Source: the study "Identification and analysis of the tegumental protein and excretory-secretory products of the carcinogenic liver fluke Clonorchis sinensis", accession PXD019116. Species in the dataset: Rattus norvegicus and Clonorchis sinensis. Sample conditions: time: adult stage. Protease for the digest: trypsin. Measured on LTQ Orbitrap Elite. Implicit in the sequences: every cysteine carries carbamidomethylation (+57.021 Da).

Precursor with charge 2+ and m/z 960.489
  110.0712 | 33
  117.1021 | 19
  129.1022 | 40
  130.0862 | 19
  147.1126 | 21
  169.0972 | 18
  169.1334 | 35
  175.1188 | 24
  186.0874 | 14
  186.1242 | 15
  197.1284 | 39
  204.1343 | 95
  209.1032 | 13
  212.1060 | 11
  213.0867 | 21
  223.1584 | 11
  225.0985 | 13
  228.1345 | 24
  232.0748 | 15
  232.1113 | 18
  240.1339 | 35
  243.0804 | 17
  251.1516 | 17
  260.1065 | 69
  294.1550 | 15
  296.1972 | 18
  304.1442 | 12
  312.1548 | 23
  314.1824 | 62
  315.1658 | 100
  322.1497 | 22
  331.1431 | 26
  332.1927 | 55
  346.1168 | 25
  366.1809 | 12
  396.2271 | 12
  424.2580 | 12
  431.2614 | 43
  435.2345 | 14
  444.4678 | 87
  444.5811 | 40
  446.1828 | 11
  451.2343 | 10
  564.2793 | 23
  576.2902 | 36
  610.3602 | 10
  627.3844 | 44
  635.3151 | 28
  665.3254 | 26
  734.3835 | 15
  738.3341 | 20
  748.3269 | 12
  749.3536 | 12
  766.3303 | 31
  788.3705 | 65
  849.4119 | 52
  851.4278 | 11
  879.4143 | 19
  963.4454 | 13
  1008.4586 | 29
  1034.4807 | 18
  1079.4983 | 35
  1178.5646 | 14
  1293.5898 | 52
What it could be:
1. VCANPSHLEAVDPVVQGK: almost certain
Formula: C82H134N24O27S
Monoisotopic mass: 1918.9571 Da
Explained intensity: 67%
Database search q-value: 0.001
Residues whose order the peaks leave open: V1-C2, N4-H7, P13-V14
Marked peaks:
  110.0712 | 33 imm H
  117.1021 | 19 unassigned
  129.1022 | 40 y1-H2O
  130.0862 | 19 y1-NH3
  147.1126 | 21 y1
  169.0972 | 18 unassigned
  169.1334 | 35 internal-PV-CO
  175.1188 | 24 unassigned
  186.0874 | 14 internal-AN
  186.1242 | 15 y2-H2O
  197.1284 | 39 internal-PV
  204.1343 | 95 y2
  209.1032 | 13 unassigned
  212.1060 | 11 unassigned
  213.0867 | 21 internal-DP
  223.1584 | 11 unassigned
  225.0985 | 13 internal-SH
  228.1345 | 24 internal-VQ
  232.0748 | 15 internal-CA
  232.1113 | 18 a2
  240.1339 | 35 unassigned
  243.0804 | 17 unassigned
  251.1516 | 17 internal-HL
  260.1065 | 69 b2
  294.1550 | 15 unassigned
  296.1972 | 18 internal-PVV
  304.1442 | 12 unassigned
  312.1548 | 23 internal-VDP
  314.1824 | 62 y3-H2O
  315.1658 | 100 y3-NH3
  322.1497 | 22 internal-PSH
  331.1431 | 26 b3
  332.1927 | 55 y3
  346.1168 | 25 internal-CAN
  366.1809 | 12 unassigned
  396.2271 | 12 unassigned
  424.2580 | 12 internal-PVVQ
  431.2614 | 43 y4
  435.2345 | 14 internal-PSHL
  444.4678 | 87 unassigned
  444.5811 | 40 unassigned
  446.1828 | 11 unassigned
  451.2343 | 10 unassigned
  564.2793 | 23 internal-PSHLE
  576.2902 | 36 unassigned
  610.3602 | 10 y6-NH3
  627.3844 | 44 y6
  635.3151 | 28 internal-PSHLEA
  665.3254 | 26 unassigned
  734.3835 | 15 unassigned
  738.3341 | 20 a7
  748.3269 | 12 b7-H2O
  749.3536 | 12 unassigned
  766.3303 | 31 b7
  788.3705 | 65 unassigned
  849.4119 | 52 unassigned
  851.4278 | 11 unassigned
  879.4143 | 19 b8
  963.4454 | 13 unassigned
  1008.4586 | 29 b9
  1034.4807 | 18 unassigned
  1079.4983 | 35 b10
  1178.5646 | 14 b11
  1293.5898 | 52 b12